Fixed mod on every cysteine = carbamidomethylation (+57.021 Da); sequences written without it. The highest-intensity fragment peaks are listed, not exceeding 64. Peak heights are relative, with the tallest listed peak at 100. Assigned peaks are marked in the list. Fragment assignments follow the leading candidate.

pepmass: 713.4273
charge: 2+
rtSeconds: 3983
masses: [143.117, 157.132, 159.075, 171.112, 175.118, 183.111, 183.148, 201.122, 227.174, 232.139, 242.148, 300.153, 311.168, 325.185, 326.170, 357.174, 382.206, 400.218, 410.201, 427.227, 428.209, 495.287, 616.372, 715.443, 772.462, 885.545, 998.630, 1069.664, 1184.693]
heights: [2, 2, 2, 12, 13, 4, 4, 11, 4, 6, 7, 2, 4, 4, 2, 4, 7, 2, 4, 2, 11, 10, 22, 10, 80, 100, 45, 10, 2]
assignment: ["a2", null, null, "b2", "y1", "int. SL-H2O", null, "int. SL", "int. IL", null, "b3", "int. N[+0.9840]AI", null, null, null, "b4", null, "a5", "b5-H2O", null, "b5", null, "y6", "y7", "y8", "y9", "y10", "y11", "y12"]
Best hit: LGAN[+0.9840]AILGVSLAVAR
Confidence in the match: near certain
Molecular formula: C63H112N18O19; Calculated monoisotopic mass: 1424.8351 Da; Error: +3.5 ppm; Matched intensity: 89%; Cleavages seen: 9 of 14; Residues the ladder does not order: L1-G2, S10-A14

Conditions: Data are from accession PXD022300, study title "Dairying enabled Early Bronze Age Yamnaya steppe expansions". Sample conditions: organism: Homo sapiens; material: dental calculus (ancient). Protease for the digest: trypsin. Data were collected on Q Exactive HF.